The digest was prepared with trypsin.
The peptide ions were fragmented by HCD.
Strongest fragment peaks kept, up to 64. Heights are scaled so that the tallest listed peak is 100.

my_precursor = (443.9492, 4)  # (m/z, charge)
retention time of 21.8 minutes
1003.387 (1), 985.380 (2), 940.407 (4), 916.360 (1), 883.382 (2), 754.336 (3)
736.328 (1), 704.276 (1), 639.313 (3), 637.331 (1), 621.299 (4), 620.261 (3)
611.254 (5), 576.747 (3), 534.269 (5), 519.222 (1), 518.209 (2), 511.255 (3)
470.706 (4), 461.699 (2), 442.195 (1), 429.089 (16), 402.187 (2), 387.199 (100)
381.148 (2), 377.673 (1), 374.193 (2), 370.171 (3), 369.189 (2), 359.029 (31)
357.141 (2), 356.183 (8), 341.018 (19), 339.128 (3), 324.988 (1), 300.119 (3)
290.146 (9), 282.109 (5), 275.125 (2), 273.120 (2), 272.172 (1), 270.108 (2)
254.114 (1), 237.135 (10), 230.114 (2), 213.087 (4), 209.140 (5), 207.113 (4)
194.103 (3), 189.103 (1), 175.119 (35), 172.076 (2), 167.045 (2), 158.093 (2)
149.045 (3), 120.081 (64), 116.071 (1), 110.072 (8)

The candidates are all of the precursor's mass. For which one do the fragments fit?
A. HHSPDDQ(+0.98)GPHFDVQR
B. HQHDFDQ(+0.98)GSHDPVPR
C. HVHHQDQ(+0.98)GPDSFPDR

HVHHQDQ(+0.98)GPDSFPDR (C). The number of matched b and y ions is 2 for A, 5 for B and 19 for C.

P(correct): 99%
Fragment annotation: 110.072 imm(H), 120.081 imm(F), 158.093 y1-NH3, 175.119 y1, 194.103 y3^2+, 209.140 a2, 213.087 PD internal, 237.135 b2, 270.108 GPD internal, 273.120 y2-NH3, 275.125 HH internal, 282.109 PDS-H2O internal, 290.146 y2, 300.119 PDS internal, 356.183 b3-H2O, 357.141 GPDS internal, 369.189 y3-H2O, 370.171 y3-NH3, 374.193 b3, 377.673 b6^2+, 387.199 y3, 442.195 b7^2+, 461.699 b8-H2O^2+, 470.706 b8^2+, 511.255 b4, 518.209 HHQD internal, 534.269 y4, 576.747 b10^2+, 611.254 b11-H2O^2+, 620.261 b11^2+, 621.299 y5, 639.313 b5, 736.328 y6, 754.336 b6, 883.382 b7, 940.407 b8